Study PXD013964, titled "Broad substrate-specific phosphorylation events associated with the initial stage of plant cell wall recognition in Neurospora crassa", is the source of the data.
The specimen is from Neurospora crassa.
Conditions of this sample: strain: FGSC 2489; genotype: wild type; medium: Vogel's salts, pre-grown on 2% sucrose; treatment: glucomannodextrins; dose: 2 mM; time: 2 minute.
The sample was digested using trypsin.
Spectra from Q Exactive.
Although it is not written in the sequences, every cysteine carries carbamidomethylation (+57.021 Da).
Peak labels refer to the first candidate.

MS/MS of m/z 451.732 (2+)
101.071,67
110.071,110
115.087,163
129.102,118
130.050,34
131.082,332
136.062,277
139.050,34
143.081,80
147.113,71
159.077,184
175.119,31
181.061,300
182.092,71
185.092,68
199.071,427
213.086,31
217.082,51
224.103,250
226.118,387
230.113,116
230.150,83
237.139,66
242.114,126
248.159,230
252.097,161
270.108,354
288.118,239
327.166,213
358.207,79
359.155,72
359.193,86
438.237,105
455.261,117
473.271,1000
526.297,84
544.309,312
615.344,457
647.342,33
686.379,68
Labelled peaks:
y1: 147.113
y2: 248.159
y4: 473.271
y4 2+: 237.139
y5: 544.309
y6: 615.344
y7: 686.379
b1: 130.050
b2: 217.082
b3: 288.118
b4: 359.155
y1-H2O: 129.102
y2-H2O: 230.150
y3-H2O: 358.207
y3-NH3: 359.193
y4-H2O: 455.261
y5-H2O: 526.297
b2-H2O: 199.071
b3-H2O: 270.108
int(AA-CO): 115.087
int(SA-CO): 131.082
int(AA): 143.081
int(SA): 159.077
int(PQ): 226.118
int(QT): 230.113
int(PQT): 327.166
Q immonium: 101.071
Top candidate: [+42.0106]-SSAAAPQTK
Conf.: confident
PTMs: acetylation on the N-terminus; Explained intensity: 77%; Backbone bonds with an ion: 7 of 8; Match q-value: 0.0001; Protein match: 60S ribosomal protein L6 (NCU02707, Q7SH22); Protein's organism: Neurospora crassa; Observed mass: 901.449 Da; Residues the ladder does not order: P6-Q7